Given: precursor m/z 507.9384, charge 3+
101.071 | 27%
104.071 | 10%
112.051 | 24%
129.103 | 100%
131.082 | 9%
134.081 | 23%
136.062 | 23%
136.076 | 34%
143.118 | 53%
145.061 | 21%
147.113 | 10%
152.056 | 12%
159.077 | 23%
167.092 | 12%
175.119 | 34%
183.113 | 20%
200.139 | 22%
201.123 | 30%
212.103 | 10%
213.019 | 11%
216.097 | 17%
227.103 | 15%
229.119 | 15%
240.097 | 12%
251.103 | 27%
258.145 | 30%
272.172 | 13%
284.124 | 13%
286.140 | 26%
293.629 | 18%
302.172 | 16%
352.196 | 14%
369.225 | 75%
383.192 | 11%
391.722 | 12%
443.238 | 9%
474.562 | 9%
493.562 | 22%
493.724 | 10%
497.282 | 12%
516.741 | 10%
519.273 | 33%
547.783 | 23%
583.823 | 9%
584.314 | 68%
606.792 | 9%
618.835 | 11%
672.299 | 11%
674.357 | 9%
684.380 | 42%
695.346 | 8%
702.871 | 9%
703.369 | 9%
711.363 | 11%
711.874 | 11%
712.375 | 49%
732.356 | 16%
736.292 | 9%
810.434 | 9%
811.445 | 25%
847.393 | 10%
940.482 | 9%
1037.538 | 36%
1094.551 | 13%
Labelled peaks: 101.071 imm. Q; 175.119 y1; 258.145 a2; 272.172 y2; 286.140 b2; 352.196 y3-NH3; 369.225 y3; 497.282 y4; 519.273 y9 2+; 584.314 y5; 618.835 y11 2+; 674.357 b12 2+; 695.346 y6-NH3; 702.871 y12-H2O 2+; 703.369 y12-NH3 2+; 711.363 b6; 711.874 y12 2+; 712.375 y6; 810.434 b7; 811.445 y7; 940.482 y8; 1037.538 y9
Ranked matches:
* VE[+57.0215]AKPEVQSQPPR [65%]
* [+57.0215]-VEAKPEVQSQPPR [25%]
Localization is not certain.
Protein: Ras GTPase-activating protein-binding protein 2 (G3BP2, Q9UN86)
Position in protein: 278-290
Taxon: Homo sapiens

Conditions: Sample source (organism): Homo sapiens. Recorded for this sample: material: CD4+ T helper cells (TH0 culture); treatment: UV crosslinking; extract: oligo-dT RNA interactome capture eluate, RNase treated. Enzyme: trypsin. Mass spectrometer Q Exactive HF, fragmentation HCD.